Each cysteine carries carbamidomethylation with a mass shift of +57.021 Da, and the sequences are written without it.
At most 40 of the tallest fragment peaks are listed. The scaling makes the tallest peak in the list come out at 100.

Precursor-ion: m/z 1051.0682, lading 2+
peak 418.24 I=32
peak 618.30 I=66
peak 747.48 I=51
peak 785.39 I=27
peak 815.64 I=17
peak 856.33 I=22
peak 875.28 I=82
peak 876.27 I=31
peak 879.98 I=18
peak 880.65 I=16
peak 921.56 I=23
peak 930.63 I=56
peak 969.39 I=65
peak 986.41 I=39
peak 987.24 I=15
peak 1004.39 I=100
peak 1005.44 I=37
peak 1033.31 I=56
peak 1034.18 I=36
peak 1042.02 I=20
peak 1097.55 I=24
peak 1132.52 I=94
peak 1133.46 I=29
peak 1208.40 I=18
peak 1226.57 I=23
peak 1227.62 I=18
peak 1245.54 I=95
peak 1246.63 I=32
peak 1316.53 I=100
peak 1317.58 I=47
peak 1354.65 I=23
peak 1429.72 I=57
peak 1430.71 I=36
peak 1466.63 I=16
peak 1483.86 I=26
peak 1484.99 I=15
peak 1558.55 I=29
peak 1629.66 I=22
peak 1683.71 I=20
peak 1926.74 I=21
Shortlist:
#1 LKTEAEIALKEKEAENER | confident
PTMs: none | Elemental formula: C89H153N25O33 | Calculated mass: 2100.1063 Da | Explained intensity: 92% | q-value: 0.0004 | Organism: Homo sapiens | Neutral mass: 2100.122 Da | Order taken from the database: L1-K2, A14-E15, N16-E17
Fragment annotation: 418.24 is y3+ | 618.30 is y5+ | 747.48 is y6+ | 875.28 is y7+ | 1004.39 is y8+ | 1132.52 is y9+ | 1245.54 is y10+ | 1316.53 is y11+ | 1429.72 is y12+ | 1558.55 is y13+ | 1629.66 is y14+ | 815.64 is y14++ | 879.98 is y15++ | 930.63 is y16++ | 785.39 is b7+ | 856.33 is b8+ | 969.39 is b9+ | 1097.55 is b10+ | 1226.57 is b11+ | 1354.65 is b12+ | 1483.86 is b13+ | 1683.71 is b15+ | 1926.74 is b17+ | 986.41 is y8-H2O+ | 921.56 is y16-H2O++ | 1466.63 is b13-NH3+ | 1042.02 is precursor-H2O++ | 876.27 is y7+ isotope | 987.24 is y8-H2O+ isotope | 1005.44 is y8+ isotope | 1133.46 is y9+ isotope | 1227.62 is b11+ isotope | 1246.63 is y10+ isotope | 1317.58 is y11+ isotope | 1430.71 is y12+ isotope | 1484.99 is b13+ isotope

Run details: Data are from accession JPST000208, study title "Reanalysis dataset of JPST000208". Sample species: Homo sapiens. Sample conditions: material: cultured cells; health: colorectal cancer; mixed cell lines: SW480 (non-metastatic) and SW620 (metastatic). Digestion was done with trypsin. Spectra were acquired on LTQ Orbitrap Velos. Fragment tolerance: 0.5 m/z.